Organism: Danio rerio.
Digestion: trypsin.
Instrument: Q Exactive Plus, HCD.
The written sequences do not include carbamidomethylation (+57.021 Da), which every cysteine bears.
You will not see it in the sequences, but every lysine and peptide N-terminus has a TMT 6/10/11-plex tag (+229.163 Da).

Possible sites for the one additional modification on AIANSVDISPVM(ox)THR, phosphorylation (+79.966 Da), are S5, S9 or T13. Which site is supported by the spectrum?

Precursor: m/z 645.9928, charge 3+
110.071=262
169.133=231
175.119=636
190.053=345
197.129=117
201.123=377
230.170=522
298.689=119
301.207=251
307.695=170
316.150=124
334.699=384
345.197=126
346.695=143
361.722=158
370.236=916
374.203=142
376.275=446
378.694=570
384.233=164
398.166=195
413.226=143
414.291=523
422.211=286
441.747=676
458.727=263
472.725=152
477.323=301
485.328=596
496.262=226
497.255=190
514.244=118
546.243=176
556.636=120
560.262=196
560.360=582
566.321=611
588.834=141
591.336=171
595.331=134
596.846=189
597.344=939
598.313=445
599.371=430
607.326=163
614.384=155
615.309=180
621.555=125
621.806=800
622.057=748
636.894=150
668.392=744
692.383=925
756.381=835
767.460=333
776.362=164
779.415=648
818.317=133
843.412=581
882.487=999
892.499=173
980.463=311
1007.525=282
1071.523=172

Placement on S5 fits y(7)^2+ at 422.211, y(7) at 843.412 and b(7) at 980.463; placement on S9 does not. The modification must be on S5, not on T13, to fit y(6)^2+ at 378.694, y(6) at 756.381 and y(7) at 843.412. The answer is S5, corresponding to AIANS(ph)VDISPVM(ox)THR.

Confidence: almost certain, 99%
Marked peaks: immonium H at 110.071 | y(1) at 175.119 | intact tag at 230.170 | b(1) at 301.207 | internal-DIS at 316.150 | y(6)-64^2+ at 346.695 | y(6)^2+ at 378.694 | y(3) at 413.226 | b(2) at 414.291 | y(7)^2+ at 422.211 | b(3) at 485.328 | y(4)-64 at 496.262 | y(4) at 560.262 | y(5)-64 at 595.331 | b(4) at 599.371 | b(5)-98 at 668.392 | y(6)-64 at 692.383 | y(6) at 756.381 | b(6)-98 at 767.460 | y(7)-64 at 779.415 | y(7) at 843.412 | b(7)-98 at 882.487 | y(8)-64 at 892.499 | b(7) at 980.463 | y(9)-64 at 1007.525 | y(9) at 1071.523